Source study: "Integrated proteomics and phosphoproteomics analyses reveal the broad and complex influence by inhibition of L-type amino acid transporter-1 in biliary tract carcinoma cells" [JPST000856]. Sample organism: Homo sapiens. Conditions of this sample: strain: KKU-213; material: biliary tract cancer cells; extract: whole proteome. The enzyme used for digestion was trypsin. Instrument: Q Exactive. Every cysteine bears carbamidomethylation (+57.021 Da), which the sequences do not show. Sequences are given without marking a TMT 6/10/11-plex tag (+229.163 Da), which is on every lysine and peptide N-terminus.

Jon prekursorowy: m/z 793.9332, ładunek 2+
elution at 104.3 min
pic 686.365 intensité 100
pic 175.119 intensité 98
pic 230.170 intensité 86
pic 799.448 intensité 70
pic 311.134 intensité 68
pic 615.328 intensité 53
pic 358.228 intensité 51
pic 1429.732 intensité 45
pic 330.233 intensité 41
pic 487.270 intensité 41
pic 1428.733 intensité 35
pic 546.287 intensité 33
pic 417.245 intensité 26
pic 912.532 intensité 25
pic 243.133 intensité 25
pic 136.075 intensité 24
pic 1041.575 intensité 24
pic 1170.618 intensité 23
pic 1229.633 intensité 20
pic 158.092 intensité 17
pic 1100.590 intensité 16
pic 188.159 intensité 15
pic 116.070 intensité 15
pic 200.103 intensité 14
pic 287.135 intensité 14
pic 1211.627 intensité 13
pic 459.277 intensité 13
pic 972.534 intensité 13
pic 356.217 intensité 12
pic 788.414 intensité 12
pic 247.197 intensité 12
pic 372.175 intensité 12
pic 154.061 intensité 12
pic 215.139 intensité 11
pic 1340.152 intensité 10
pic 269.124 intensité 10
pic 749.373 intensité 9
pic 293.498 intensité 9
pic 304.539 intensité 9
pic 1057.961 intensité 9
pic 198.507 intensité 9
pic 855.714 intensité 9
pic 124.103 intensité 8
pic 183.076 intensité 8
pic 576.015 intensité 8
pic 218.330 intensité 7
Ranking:
1) QEQALLEEIER - 99%
Modified residues: only the fixed ones
Mass error: +0.3 ppm
Intensity explained: 72%
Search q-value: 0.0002
Taxon: Homo sapiens
Neutral mass: 1585.852 Da
Annotation:
| m/z | ion |
|---|---|
| 158.092 | y1-NH3 |
| 175.119 | y1 |
| 200.103 | QA internal |
| 215.139 | LE-CO internal |
| 230.170 | whole tag |
| 243.133 | LE internal |
| 287.135 | y2-NH3 |
| 330.233 | a1 |
| 356.217 | LLE internal |
| 358.228 | b1 |
| 372.175 | LEE internal |
| 417.245 | y3 |
| 459.277 | a2 |
| 487.270 | b2 |
| 546.287 | y4 |
| 615.328 | b3 |
| 686.365 | b4 |
| 788.414 | y6 |
| 799.448 | b5 |
| 912.532 | b6 |
| 972.534 | y8 |
| 1041.575 | b7 |
| 1100.590 | y9 |
| 1170.618 | b8 |
| 1211.627 | y10-H2O |
| 1229.633 | y10 |